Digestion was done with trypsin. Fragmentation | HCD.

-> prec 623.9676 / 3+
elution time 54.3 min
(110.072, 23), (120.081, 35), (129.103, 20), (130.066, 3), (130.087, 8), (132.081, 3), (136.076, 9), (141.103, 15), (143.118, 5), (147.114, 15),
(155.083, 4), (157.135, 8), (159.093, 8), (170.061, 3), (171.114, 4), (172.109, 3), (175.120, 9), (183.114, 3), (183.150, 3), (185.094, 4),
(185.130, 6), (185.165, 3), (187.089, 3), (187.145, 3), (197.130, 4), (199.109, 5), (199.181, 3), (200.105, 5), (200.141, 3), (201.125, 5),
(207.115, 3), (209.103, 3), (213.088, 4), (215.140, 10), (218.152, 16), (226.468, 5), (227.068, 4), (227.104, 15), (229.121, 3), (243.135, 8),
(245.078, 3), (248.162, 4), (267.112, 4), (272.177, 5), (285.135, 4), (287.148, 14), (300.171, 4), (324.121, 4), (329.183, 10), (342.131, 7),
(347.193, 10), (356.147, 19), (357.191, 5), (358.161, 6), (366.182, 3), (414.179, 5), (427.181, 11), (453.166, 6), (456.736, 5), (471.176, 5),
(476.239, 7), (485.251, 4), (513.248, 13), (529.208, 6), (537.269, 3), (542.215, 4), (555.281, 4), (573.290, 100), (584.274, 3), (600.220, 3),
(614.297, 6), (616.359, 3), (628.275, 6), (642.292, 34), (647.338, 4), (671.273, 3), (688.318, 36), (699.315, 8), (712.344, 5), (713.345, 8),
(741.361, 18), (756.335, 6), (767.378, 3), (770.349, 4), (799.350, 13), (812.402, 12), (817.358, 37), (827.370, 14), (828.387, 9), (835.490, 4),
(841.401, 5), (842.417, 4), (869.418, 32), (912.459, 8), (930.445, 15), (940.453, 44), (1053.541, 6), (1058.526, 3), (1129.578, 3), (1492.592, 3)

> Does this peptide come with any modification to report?
Negative.

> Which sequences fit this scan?
IDFHEVAGALEDPEEAK
Probability correct: 99%

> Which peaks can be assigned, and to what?
y5 573.290, b9 940.453, y7 817.358, y6 688.318, Imm-F 120.081, b5 642.292, b8 869.418, Imm-H 110.072, y1-18 129.103, PEE internal 356.147, b6 741.361, y2 218.152, y8 930.445, PE internal 227.104, y1 147.114, y5(2+) 287.148, b4 513.248, y7-18 799.350, b7 812.402, PEEA internal 427.181, y3 347.193, LE-28 internal 215.140, y3-18 329.183, y1-17 130.087, a9 912.459, LE internal 243.135, AL-28 internal 157.135, y4 476.239, EDP internal 342.131, b10 1053.541, AL internal 185.130, DFHE internal 529.208, LED internal 358.161, a5 614.297, EDPE internal 471.176, VA-28 internal 143.118, PE-28 internal 199.109, a2 201.125, FHE internal 414.179, AGA internal 200.105, HE internal 267.112, VA internal 171.114, EDP-18 internal 324.121, FH internal 285.135, DP internal 213.088, a4 485.251, ED-18 internal 227.068, y5-18 555.281, DP-28 internal 185.094, y2-18 200.141, ED internal 245.078, b2 229.121

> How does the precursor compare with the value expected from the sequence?
m/z (calc) = 623.9670; error = +0.9 ppm.

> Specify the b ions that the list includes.
b2, b4, b5, b6, b7, b8, b9 and b10.

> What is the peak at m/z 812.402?
You are looking at b7 at m/z 812.402, which corresponds to the first 7 residues (IDFHEVA), charge 1+.